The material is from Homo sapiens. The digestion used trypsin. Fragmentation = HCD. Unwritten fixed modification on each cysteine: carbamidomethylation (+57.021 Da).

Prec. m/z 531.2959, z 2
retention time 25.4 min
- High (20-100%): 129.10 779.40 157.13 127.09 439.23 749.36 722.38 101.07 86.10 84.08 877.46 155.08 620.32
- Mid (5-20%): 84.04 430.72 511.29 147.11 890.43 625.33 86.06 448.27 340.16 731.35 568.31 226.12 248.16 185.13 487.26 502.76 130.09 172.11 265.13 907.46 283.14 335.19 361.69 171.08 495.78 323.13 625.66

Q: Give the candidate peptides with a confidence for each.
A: {"AIKEGDLSTK": "99%"}

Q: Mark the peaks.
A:
147.11	y1
248.16	y2
335.19	y3
448.27	y4
620.32	y6
749.36	y7
877.46	y8
439.23	y8 2+
495.78	y9 2+
185.13	b2
129.10	y1-H2O
130.09	y1-NH3
731.35	y7-H2O
430.72	y8-NH3 2+
487.26	y9-NH3 2+
157.13	a2
84.04	imm. E-H2O
84.08	imm. K-NH3
86.10	imm. L/I